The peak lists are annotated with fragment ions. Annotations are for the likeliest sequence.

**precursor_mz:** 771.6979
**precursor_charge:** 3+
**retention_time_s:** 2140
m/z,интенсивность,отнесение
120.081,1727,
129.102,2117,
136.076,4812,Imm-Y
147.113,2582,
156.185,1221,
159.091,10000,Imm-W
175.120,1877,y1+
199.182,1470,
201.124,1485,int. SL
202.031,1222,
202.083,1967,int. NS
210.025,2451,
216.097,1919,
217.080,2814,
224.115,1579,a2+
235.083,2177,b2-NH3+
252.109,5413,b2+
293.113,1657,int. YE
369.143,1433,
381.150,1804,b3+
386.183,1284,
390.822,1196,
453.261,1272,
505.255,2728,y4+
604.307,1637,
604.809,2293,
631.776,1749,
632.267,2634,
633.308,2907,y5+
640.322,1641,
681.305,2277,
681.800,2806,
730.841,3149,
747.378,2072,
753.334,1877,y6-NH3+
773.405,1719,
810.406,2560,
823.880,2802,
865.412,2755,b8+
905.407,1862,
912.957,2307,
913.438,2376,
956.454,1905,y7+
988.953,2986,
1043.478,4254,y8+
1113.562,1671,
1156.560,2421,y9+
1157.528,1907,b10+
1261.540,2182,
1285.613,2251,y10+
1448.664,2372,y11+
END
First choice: NHENSLGIYELSWHQAMQR, 99%
Modifications: none
Calculated mass: 2312.0756 Da
Precursor error: -1.6 ppm
Backbone bonds with an ion: 10 of 18
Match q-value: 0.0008
Precursor neutral mass: 2312.072 Da
Residues whose order the peaks leave open: N1-H2, N4-I8, W13-H14, A16-Q18

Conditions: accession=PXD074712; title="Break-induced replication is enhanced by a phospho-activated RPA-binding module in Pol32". Species listed for the study: Escherichia coli and Saccharomyces cerevisiae. The study asks whether the Pol32 subunit of DNA polymerase delta contains a phosphorylation-regulated RPA-binding module that promotes break-induced replication. Recombinant Trx-Pol32 RBM fusion protein, expressed in E. coli, was phosphorylated in vitro by different TAP-tagged yeast kinases. Phosphorylation sites were then mapped by mass spectrometry. Conditions of this sample: material: recombinant Trx-Pol32 RBM (aa 248-264) fusion protein expressed in E. coli; treatment: in vitro kinase reaction with TAP-tagged Cdc7. Digestion protease: trypsin. MS2 spectra: HCD, acquired on Orbitrap Exploris 480.